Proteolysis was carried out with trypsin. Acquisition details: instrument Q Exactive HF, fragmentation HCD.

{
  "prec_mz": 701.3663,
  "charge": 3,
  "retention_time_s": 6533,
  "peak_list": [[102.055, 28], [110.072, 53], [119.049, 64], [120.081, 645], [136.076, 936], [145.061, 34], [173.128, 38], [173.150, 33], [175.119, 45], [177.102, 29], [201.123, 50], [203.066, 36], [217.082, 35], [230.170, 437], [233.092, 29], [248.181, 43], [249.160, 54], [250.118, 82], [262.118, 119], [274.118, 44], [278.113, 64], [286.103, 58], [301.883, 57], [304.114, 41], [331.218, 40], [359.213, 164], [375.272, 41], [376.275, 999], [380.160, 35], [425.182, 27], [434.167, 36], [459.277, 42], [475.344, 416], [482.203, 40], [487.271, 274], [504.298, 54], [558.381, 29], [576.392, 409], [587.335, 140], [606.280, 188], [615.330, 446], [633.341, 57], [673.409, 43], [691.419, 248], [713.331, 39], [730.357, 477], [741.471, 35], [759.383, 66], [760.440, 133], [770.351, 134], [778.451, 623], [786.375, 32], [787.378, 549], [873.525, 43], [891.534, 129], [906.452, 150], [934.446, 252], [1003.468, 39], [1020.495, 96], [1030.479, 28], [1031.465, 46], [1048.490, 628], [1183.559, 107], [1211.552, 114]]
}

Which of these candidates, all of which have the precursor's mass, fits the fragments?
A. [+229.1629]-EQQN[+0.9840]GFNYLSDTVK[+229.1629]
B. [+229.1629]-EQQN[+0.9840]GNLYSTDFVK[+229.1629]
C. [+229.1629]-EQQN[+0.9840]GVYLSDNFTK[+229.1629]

A, sequence [+229.1629]-EQQN[+0.9840]GFNYLSDTVK[+229.1629]. Matched b and y ions per candidate: 14 for A, 7 for B and 6 for C.

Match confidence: 0.99
Peak annotations:
376.275 y1
475.344 y2
576.392 y3
691.419 y4
778.451 y5
891.534 y6
359.213 b1
487.271 b2
615.330 b3
730.357 b4
787.378 b5
934.446 b6
1048.490 b7
1211.552 b8
558.381 y3-H2O
673.409 y4-H2O
760.440 y5-H2O
873.525 y6-H2O
713.331 b4-NH3
770.351 b5-NH3
1030.479 b7-H2O
1031.465 b7-NH3
331.218 a1
459.277 a2
587.335 a3
759.383 a5
906.452 a6
1020.495 a7
1183.559 a8
173.128 int(LS-CO)
201.123 int(LS)
203.066 int(SD)
217.082 int(DT)
250.118 int(NY-CO)
262.118 int(FN)
278.113 int(NY)
286.103 int(SDT-H2O)
304.114 int(SDT)
425.182 int(FNY)
434.167 int(N[+0.9840]GFN)
482.203 int(GFNY)
102.055 Imm-E
120.081 Imm-F
136.076 Imm-Y
230.170 cleaved tag